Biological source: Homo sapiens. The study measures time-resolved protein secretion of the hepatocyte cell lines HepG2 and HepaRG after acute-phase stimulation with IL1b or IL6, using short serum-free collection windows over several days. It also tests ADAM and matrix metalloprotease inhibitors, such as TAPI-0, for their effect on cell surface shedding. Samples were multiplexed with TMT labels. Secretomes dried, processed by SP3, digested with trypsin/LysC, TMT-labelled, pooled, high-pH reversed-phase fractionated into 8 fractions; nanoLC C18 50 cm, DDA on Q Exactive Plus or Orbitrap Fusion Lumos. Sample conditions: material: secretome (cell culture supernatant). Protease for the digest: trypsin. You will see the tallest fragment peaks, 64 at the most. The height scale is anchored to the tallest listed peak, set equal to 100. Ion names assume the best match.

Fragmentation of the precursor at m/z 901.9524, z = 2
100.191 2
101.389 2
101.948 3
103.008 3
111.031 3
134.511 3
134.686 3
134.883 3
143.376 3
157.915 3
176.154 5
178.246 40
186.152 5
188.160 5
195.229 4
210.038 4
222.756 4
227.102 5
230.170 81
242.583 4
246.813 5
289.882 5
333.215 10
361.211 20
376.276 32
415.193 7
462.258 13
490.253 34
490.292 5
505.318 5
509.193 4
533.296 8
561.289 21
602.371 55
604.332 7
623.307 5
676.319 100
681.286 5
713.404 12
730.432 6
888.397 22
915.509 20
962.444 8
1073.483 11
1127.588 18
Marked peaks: y1+ = 376.276, y2+ = 505.318, y3+ = 602.371, y4+ = 730.432, y6+ = 915.509, y8+ = 1127.588, b1+ = 361.211, b2+ = 490.253, b3+ = 561.289, b4+ = 676.319, b6+ = 888.397, b8+ = 1073.483, y4-NH3+ = 713.404, a1+ = 333.215, a2+ = 462.258, a3+ = 533.296, int. PE = 227.102, cleaved tag = 230.170
Candidate: (tmt)-MEADPDGQQPEK(tmt), probability 0.99
Monoisotopic mass: 1801.8922 Da
Matched intensity: 77%
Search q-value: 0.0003
Protein's organism: Homo sapiens
Observed mass: 1801.890 Da
Residues the ladder does not order: P5-D6, G7-Q8